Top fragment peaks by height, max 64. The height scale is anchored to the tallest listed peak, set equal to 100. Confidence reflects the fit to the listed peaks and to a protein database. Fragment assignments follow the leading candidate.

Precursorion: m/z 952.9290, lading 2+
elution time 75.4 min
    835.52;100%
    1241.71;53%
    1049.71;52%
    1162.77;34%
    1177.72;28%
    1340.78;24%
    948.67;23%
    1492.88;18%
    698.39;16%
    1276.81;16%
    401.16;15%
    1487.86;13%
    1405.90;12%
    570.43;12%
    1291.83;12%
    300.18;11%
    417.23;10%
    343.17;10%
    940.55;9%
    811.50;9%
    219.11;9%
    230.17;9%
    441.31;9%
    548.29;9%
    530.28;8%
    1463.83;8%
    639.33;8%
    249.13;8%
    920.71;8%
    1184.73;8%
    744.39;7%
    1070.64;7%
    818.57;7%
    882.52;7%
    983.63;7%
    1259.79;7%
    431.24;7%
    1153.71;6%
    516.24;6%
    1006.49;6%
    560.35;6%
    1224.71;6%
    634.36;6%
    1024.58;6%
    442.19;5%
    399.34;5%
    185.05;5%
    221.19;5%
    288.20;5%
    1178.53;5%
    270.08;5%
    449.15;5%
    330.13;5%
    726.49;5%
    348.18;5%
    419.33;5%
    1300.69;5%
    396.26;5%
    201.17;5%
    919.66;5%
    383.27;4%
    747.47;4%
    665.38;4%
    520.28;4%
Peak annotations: 288.20 (y2 +IR); 726.49 (y5 +DYC[Carbamidomethyl]); 1024.58 (y8 +NSP); 1300.69 (y10 +FE); 1463.83 (y11 +Y); 230.17 (b2 +ND); 343.17 (b3 +L); 270.08 (y2-H2O); 431.24 (y3-NH3); 1006.49 (y8-H2O)
Matches:
- NDLVYFENSPDYC[Carbamidomethyl]IR | very likely, 90%
Chemical formula: C84H121N21O28S; Calculated mass: 1903.8411 Da; Precursor mass error: +1.3 ppm; Matched intensity: 9%; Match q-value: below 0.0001; Observed mass: 1903.843 Da; Order not shown by the fragments: N1-D2, F6-E7, N8-P10, D11-C13, I14-R15

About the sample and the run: Digested with trypsin. Data were collected on Orbitrap Eclipse. MS2 resolution: low (0.5 m/z tolerance).